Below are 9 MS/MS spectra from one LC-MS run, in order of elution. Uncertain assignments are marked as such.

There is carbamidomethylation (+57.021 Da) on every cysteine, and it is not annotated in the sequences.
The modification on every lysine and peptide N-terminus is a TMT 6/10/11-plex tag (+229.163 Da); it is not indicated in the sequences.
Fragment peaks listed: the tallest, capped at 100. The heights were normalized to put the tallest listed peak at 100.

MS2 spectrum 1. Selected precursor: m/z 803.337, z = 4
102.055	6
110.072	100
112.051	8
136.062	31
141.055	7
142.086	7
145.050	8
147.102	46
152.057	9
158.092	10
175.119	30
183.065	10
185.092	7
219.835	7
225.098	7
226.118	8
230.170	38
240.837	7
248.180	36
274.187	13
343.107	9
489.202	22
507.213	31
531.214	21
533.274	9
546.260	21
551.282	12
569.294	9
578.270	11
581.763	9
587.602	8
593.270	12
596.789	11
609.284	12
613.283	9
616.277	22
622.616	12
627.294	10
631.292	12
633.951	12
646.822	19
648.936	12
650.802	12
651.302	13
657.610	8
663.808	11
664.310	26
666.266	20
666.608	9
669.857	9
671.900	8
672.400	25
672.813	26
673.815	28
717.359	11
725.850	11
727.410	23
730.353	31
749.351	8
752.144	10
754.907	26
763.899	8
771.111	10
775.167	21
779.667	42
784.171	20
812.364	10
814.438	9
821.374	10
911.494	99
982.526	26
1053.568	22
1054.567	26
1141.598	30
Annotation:
| m/z | ion |
|---|---|
| 175.119 | y(1) +R |
| 274.187 | y(2) +V |
| 727.410 | y(6) |
| 814.438 | y(7) +S |
| 911.494 | y(8) +P |
| 982.526 | y(9) +A |
| 1053.568 | y(10) +A |
| 546.260 | b(8)^2 |
| 596.789 | b(9)^2 +T |
| 158.092 | y(1)-17 |
| 631.292 | b(10)-98^2 |
| 102.055 | immonium E |
| 110.072 | immonium H |
| 230.170 | intact tag |
| 1054.567 | y(10) 13C |
ID: SRDESASETS(ph)T(ph)PSEHS(ph)AAPSPQVEVR
Estimated confidence: 0.20
Other possibilities: SRDESASETS(ph)T(ph)PS(ph)EHSAAPSPQVEVR, probability 0.15; SRDESASETS(ph)TPS(ph)EHS(ph)AAPSPQVEVR, probability 0.15; SRDESASETST(ph)PS(ph)EHS(ph)AAPSPQVEVR, probability 0.10
The doubt is over which residue is modified.

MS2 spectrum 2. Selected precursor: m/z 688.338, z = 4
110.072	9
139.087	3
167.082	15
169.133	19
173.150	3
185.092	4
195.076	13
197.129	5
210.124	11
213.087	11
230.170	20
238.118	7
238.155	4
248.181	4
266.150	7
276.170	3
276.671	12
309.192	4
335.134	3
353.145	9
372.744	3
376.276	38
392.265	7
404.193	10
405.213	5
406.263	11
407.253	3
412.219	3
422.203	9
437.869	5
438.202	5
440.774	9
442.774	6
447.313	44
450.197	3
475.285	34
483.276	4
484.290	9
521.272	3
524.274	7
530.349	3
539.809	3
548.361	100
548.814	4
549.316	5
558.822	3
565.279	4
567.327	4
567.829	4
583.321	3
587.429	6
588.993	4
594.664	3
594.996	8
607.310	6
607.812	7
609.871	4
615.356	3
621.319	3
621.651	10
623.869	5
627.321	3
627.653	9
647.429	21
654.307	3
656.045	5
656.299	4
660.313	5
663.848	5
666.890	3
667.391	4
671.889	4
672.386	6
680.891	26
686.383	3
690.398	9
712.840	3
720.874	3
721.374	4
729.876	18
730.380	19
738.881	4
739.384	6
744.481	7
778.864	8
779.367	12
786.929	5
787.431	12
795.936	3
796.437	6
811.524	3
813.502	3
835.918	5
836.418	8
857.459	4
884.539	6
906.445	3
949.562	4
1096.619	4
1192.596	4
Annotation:
| m/z | ion |
|---|---|
| 376.276 | y(1) +K |
| 447.313 | y(2) +A |
| 548.361 | y(3) +T |
| 647.429 | y(4) +V |
| 744.481 | y(5) +P |
| 372.744 | y(5)^2 |
| 587.429 | b(1) +K |
| 811.524 | b(3) +SH |
| 406.263 | b(3)^2 |
| 778.864 | b(9)^2 |
| 530.349 | y(3)-18 |
| 813.502 | y(6)-98 |
| 407.253 | y(6)-98^2 |
| 884.539 | y(7)-98 |
| 442.774 | y(7)-98^2 |
| 1096.619 | y(9)-98 |
| 548.814 | y(9)-98^2 |
| 440.774 | b(4)-98^2 |
| 524.274 | b(5)-98^2 |
| 656.299 | b(7)-18^2 |
| 712.840 | b(8)-18^2 |
| 729.876 | b(9)-98^2 |
| 835.918 | b(11)-98^2 |
| 412.219 | internal PSLN |
| 110.072 | immonium H |
| 230.170 | intact tag |
| 549.316 | y(9)-98^2 13C |
| 730.380 | b(9)-98^2 13C |
| 779.367 | b(9)^2 13C |
| 836.418 | b(11)-98^2 13C |
ID: KSHS(ph)S(ph)PSLNPDAS(ph)PVTAK
Estimated confidence: 0.65
Other possibilities: KSHS(ph)SPS(ph)LNPDAS(ph)PVTAK, probability 0.25; KSHSS(ph)PS(ph)LNPDAS(ph)PVTAK, probability 0.10
The doubt is over which residue is modified.

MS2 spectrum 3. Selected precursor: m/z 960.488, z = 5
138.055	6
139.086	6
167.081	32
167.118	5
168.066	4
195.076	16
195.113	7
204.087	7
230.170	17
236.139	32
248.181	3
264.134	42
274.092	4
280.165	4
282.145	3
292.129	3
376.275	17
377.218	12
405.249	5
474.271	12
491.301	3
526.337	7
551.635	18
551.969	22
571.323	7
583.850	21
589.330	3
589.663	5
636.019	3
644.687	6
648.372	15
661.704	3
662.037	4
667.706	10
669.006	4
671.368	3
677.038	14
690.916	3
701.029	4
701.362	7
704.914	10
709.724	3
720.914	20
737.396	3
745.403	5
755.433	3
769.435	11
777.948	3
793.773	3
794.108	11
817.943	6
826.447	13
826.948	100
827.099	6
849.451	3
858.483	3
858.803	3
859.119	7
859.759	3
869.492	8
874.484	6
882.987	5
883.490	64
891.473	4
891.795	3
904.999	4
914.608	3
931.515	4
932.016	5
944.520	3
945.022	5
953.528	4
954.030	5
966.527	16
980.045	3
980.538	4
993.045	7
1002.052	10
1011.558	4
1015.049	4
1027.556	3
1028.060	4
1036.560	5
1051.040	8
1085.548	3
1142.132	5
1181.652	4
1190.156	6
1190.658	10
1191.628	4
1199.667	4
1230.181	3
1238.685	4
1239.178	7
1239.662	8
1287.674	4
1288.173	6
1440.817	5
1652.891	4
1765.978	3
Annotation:
| m/z | ion |
|---|---|
| 376.275 | y(1) +K |
| 491.301 | y(2) +D |
| 849.451 | y(5) +QTE |
| 1440.817 | y(8) +PHK |
| 720.914 | y(8)^2 |
| 1051.040 | y(14)^2 |
| 701.029 | y(14)^3 |
| 914.608 | b(4) |
| 526.337 | b(5)^2 +H |
| 583.850 | b(6)^2 +D |
| 648.372 | b(7)^2 +E |
| 704.914 | b(8)^2 +L |
| 769.435 | b(9)^2 +E |
| 1652.891 | b(10) +D |
| 826.948 | b(10)^2 |
| 551.635 | b(10)^3 |
| 1765.978 | b(11) +L |
| 883.490 | b(11)^2 |
| 589.330 | b(11)^3 |
| 932.016 | b(12)^2 +P |
| 474.271 | y(2)-17 |
| 904.999 | y(12)-98^2 |
| 953.528 | y(13)-98^2 |
| 1002.052 | y(14)-98^2 |
| 1085.548 | y(15)-98^2 |
| 1287.674 | y(19)-98^2 |
| 817.943 | b(10)-18^2 |
| 874.484 | b(11)-18^2 |
| 966.527 | b(13)-98^2 |
| 1015.049 | b(14)-98^2 |
| 167.118 | internal PP-28 |
| 195.113 | internal PP |
| 405.249 | internal PPPL |
| 230.170 | intact tag |
| 551.969 | b(10)^3 13C |
| 589.663 | b(11)^3 13C |
| 701.362 | y(14)^3 13C |
| 954.030 | y(13)-98^2 13C |
| 1288.173 | y(19)-98^2 13C |
ID: VKEVHDELEDLPS(ph)PPPPLS(ph)PPPTTS(ph)PHKQTEDK
Estimated confidence: 0.90
Other possibilities: VKEVHDELEDLPS(ph)PPPPLS(ph)PPPT(ph)TSPHKQTEDK, probability 0.05
The doubt is over which residue is modified.
Monoisotopic mass: 4797.3768 Da

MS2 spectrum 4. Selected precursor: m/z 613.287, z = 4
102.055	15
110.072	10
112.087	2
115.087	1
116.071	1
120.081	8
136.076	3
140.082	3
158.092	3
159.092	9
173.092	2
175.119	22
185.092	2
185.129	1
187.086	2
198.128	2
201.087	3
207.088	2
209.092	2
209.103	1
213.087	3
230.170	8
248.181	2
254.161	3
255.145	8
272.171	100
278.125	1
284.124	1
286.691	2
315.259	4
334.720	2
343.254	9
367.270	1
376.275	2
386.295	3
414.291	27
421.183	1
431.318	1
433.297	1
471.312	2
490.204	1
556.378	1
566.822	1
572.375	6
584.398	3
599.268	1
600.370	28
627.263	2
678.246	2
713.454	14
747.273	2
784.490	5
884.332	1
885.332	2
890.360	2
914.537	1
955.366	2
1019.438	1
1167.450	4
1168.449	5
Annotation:
| m/z | ion |
|---|---|
| 175.119 | y(1) +R |
| 272.171 | y(2) +P |
| 343.254 | b(1) +L |
| 414.291 | b(2) +A |
| 600.370 | b(3) +W |
| 713.454 | b(4) +L |
| 784.490 | b(5) +A |
| 158.092 | y(1)-17 |
| 254.161 | y(2)-18 |
| 255.145 | y(2)-17 |
| 315.259 | a(1) |
| 386.295 | a(2) |
| 572.375 | a(3) |
| 173.092 | internal AE-28 |
| 185.092 | internal PD-28 |
| 185.129 | internal LA |
| 201.087 | internal AE |
| 209.103 | internal AH |
| 213.087 | internal PD |
| 284.124 | internal PDA |
| 421.183 | internal PDAH |
| 102.055 | immonium E |
| 110.072 | immonium H |
| 112.087 | immonium R-17 |
| 120.081 | immonium F |
| 136.076 | immonium Y |
| 159.092 | immonium W |
| 230.170 | intact tag |
ID: LAWLAEPDAHS(ph)HFDYDPR with an M+1 precursor
Estimated confidence: 0.45
Other possibilities: LAWLAEPDAHSHFDY(ph)DPR with an M+1 precursor, probability 0.40
The doubt is over which residue is modified.

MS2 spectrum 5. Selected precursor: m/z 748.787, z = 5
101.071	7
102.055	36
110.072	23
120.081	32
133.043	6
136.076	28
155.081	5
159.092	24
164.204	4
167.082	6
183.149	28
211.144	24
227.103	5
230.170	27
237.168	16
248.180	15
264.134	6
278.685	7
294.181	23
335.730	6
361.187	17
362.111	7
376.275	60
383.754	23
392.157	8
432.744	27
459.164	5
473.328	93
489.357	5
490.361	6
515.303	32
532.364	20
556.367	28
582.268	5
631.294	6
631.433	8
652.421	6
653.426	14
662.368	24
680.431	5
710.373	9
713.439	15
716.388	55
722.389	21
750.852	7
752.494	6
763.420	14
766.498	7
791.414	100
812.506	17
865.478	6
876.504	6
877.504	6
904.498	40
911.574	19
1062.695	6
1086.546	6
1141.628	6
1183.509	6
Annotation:
| m/z | ion |
|---|---|
| 376.275 | y(1) +K |
| 473.328 | y(2) +P |
| 237.168 | y(2)^2 |
| 432.744 | y(5)^2 +PLT(ph) |
| 515.303 | b(3) +GLD |
| 662.368 | b(4) +F |
| 791.414 | b(5) +E |
| 904.498 | b(6) +I |
| 556.367 | y(3)-98 |
| 278.685 | y(3)-98^2 |
| 766.498 | y(5)-98 |
| 383.754 | y(5)-98^2 |
| 763.420 | a(5) |
| 876.504 | a(6) |
| 155.081 | internal GP |
| 183.149 | internal IP-28 |
| 211.144 | internal IP |
| 362.111 | internal PPS(ph) |
| 392.157 | internal PLT(ph) |
| 459.164 | internal PPPS(ph) |
| 102.055 | immonium E |
| 110.072 | immonium H |
| 120.081 | immonium F |
| 230.170 | intact tag |
| 877.504 | a(6) 13C |
ID: GLDFEIPPPS(ph)PPLNLHELSGPAEGTPLT(ph)PK with an M+1 precursor
Estimated confidence: 0.40
Other possibilities: GLDFEIPPPSPPLNLHELSGPAEGT(ph)PLT(ph)PK with an M+1 precursor, probability 0.35; GLDFEIPPPSPPLNLHELS(ph)GPAEGTPLT(ph)PK with an M+1 precursor, probability 0.10
The doubt is over which residue is modified.

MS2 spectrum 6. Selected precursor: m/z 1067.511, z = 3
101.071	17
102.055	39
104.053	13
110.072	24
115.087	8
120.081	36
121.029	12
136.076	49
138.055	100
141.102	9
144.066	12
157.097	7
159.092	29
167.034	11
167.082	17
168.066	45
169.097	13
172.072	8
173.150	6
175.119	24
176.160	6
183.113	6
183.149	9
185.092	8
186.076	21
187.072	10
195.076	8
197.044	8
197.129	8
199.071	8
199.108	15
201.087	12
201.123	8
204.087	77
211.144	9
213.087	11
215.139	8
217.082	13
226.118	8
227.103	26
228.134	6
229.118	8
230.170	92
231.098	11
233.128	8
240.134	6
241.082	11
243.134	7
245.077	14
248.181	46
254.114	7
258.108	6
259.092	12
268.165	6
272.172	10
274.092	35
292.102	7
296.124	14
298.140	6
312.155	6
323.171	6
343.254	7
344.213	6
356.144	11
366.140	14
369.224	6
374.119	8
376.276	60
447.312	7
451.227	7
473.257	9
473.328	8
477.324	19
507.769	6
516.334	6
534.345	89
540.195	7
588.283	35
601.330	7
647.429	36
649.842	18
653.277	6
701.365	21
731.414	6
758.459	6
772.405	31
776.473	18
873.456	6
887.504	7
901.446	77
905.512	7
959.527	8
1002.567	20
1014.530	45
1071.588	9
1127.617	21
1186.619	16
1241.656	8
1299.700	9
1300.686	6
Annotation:
| m/z | ion |
|---|---|
| 376.276 | y(1) +K |
| 477.324 | y(2) +T |
| 534.345 | y(3) +G |
| 647.429 | y(4) +L |
| 776.473 | y(5) +E |
| 905.512 | y(6) +E |
| 1002.567 | y(7) +P |
| 344.213 | b(1) +N |
| 473.257 | b(2) +E |
| 588.283 | b(3) +D |
| 701.365 | b(4) +L |
| 772.405 | b(5) +A |
| 901.446 | b(6) +E |
| 1014.530 | b(7) +L |
| 1127.617 | b(8) +L |
| 1241.656 | b(9) +N |
| 516.334 | y(3)-18 |
| 758.459 | y(5)-18 |
| 887.504 | y(6)-18 |
| 1071.588 | y(8)-98 |
| 1186.619 | y(9)-98 |
| 1299.700 | y(10)-98 |
| 873.456 | a(6) |
| 356.144 | internal PEE |
| 374.119 | internal DEE |
| 102.055 | immonium E |
| 104.053 | immonium M |
| 230.170 | intact tag |
ID: NEDLAELLNGMDEELDS(ph)PEELGTK with an M+1 precursor
Estimated confidence: 0.99
Monoisotopic mass: 3198.4933 Da

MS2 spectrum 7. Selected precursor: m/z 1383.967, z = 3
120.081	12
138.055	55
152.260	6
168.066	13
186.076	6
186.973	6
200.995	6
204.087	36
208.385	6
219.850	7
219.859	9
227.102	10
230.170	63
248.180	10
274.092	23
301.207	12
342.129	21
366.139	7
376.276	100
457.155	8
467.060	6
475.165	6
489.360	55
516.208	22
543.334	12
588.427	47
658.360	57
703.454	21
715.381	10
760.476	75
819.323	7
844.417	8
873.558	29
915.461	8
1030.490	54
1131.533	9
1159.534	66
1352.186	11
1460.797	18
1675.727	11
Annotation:
| m/z | ion |
|---|---|
| 376.276 | y(1) +K |
| 489.360 | y(2) +L |
| 588.427 | y(3) +V |
| 703.454 | y(4) +D |
| 760.476 | y(5) +G |
| 873.558 | y(6) +L |
| 1460.797 | y(11) |
| 301.207 | b(1) +A |
| 543.334 | b(3) +LE |
| 658.360 | b(4) +N(deam) |
| 715.381 | b(5) +G |
| 844.417 | b(6) +E |
| 915.461 | b(7) +A |
| 1030.490 | b(8) +D |
| 1159.534 | b(9) +E |
| 1131.533 | a(9) |
| 227.102 | internal EP |
| 342.129 | internal DEP |
| 457.155 | internal DPED |
| 475.165 | internal SEEE |
| 120.081 | immonium F |
| 230.170 | intact tag |
ID: ALEN(deam)GEADEPS(ph)FSDPEDFVDDVSEEELLGDVLK with an M+1 precursor
Estimated confidence: 0.90
Monoisotopic mass: 4147.8816 Da

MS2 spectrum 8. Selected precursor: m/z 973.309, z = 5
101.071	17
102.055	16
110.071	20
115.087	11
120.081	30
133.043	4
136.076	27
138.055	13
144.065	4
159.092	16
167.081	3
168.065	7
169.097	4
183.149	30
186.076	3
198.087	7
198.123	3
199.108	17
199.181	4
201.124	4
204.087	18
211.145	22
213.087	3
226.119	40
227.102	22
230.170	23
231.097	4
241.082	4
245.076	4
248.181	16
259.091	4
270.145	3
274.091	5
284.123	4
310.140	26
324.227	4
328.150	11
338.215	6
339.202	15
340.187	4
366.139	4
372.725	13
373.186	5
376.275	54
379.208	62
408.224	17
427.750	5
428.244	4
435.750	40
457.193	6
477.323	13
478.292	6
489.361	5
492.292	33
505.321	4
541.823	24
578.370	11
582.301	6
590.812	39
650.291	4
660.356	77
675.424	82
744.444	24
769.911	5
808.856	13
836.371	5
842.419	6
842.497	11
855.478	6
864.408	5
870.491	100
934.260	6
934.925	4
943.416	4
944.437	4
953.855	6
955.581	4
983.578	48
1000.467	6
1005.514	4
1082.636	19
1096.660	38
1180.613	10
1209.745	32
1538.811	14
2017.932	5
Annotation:
| m/z | ion |
|---|---|
| 376.275 | y(1) +K |
| 477.323 | y(2) +T |
| 578.370 | y(3) +T |
| 675.424 | y(4) +P |
| 338.215 | y(4)^2 |
| 842.419 | y(5) +S(ph) |
| 1180.613 | y(8) +PLQ |
| 590.812 | y(8)^2 |
| 660.356 | b(4) |
| 870.491 | b(6) +PL |
| 983.578 | b(7) +I |
| 1096.660 | b(8) +L |
| 1209.745 | b(9) +L |
| 744.444 | y(5)-98 |
| 372.725 | y(5)-98^2 |
| 1082.636 | y(8)-98 |
| 541.823 | y(8)-98^2 |
| 582.301 | y(8)-17^2 |
| 769.911 | y(12)-98^2 |
| 842.497 | a(6) |
| 955.581 | a(7) |
| 183.149 | internal PL-28 |
| 198.123 | internal PQ-28 |
| 199.108 | internal PT |
| 201.124 | internal IS |
| 211.145 | internal PL |
| 213.087 | internal ET-18 |
| 226.119 | internal PQ |
| 227.102 | internal PE |
| 231.097 | internal ET |
| 310.140 | internal PET-18 |
| 324.227 | internal PLI |
| 328.150 | internal PET |
| 339.202 | internal LPQ |
| 340.187 | internal LPE |
| 373.186 | internal PQF |
| 457.193 | internal PETE |
| 650.291 | internal PQFGGY |
| 101.071 | immonium Q |
| 102.055 | immonium E |
| 110.071 | immonium H |
| 120.081 | immonium F |
| 136.076 | immonium Y |
| 159.092 | immonium W |
| 230.170 | intact tag |
ID: EGPFPLILLPQFGGYWIEGTNHEISSLPETEPLQS(ph)PTTK with an M+1 precursor
Estimated confidence: 0.80
Other possibilities: EGPFPLILLPQFGGYWIEGTN(deam)HEISSLPETEPLQS(ph)PTTK, probability 0.05
The extra dalton could be deamidation or an isotope peak.

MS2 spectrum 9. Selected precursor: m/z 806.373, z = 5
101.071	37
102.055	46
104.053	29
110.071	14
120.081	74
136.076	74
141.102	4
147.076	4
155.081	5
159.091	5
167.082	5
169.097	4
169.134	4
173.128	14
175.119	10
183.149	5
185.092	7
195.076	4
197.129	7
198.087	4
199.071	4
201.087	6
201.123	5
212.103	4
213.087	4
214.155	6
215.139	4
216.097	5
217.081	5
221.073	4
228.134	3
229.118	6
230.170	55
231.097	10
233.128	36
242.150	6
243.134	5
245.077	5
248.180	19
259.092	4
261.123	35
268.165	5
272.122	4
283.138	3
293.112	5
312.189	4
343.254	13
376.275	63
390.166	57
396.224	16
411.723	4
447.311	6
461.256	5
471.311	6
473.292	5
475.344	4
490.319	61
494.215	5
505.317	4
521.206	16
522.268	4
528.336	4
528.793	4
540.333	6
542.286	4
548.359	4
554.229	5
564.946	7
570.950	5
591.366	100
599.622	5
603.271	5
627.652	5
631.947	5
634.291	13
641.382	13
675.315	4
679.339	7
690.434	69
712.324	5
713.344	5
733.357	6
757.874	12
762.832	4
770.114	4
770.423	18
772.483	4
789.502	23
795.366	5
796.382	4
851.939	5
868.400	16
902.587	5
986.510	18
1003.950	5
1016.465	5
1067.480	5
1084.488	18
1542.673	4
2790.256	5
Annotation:
| m/z | ion |
|---|---|
| 376.275 | y(1) +K |
| 490.319 | y(2) +N |
| 591.366 | y(3) +T |
| 690.434 | y(4) +V |
| 789.502 | y(5) +V |
| 902.587 | y(6) +L |
| 343.254 | b(1) +L |
| 471.311 | b(2) +Q |
| 868.400 | b(5) +S(ph)TE |
| 473.292 | y(2)-17 |
| 772.483 | y(5)-17 |
| 540.333 | b(3)-98 |
| 641.382 | b(4)-98 |
| 770.423 | b(5)-98 |
| 1084.488 | b(7)-98 |
| 155.081 | internal PG |
| 167.082 | internal PS-18 |
| 173.128 | internal VT-28 |
| 185.092 | internal PS |
| 198.087 | internal TN-18 |
| 199.071 | internal SE-18 |
| 201.087 | internal EA |
| 201.123 | internal VT |
| 213.087 | internal TE-18 |
| 214.155 | internal LQ-28 |
| 216.097 | internal TN |
| 217.081 | internal SE |
| 231.097 | internal TE |
| 233.128 | internal YP-28 |
| 242.150 | internal LQ |
| 261.123 | internal YP |
| 268.165 | internal PGL |
| 293.112 | internal YE |
| 390.166 | internal PYE |
| 396.224 | internal PGLQ |
| 521.206 | internal PYEM |
| 634.291 | internal PYEML |
| 733.357 | internal PYEMLV |
| 101.071 | immonium Q |
| 102.055 | immonium E |
| 104.053 | immonium M |
| 120.081 | immonium F |
| 136.076 | immonium Y |
| 230.170 | intact tag |
ID: LQS(ph)TEFS(ph)PSGSEAGS(ph)PGLQIYPYEMLVVTNK
Estimated confidence: 0.30
Other possibilities: LQS(ph)TEFS(ph)PS(ph)GSEAGSPGLQIYPYEMLVVTNK, probability 0.15; LQS(ph)TEFS(ph)PSGS(ph)EAGSPGLQIYPYEMLVVTNK, probability 0.10; LQS(ph)TEFS(ph)PSGSEAGSPGLQIYPY(ph)EMLVVTNK, probability 0.10
The doubt is over which residue is modified.

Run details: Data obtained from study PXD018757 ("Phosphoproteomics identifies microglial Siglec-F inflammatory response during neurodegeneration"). The analysed material came from Mus musculus. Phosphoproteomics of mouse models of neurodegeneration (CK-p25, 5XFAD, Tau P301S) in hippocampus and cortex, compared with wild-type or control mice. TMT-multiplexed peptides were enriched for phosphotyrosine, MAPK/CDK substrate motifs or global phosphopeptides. Recorded for this sample: method: TMT labelled, phosphopeptide enrichment, LC-MS/MS. Protease: trypsin. Precursors were fragmented using HCD.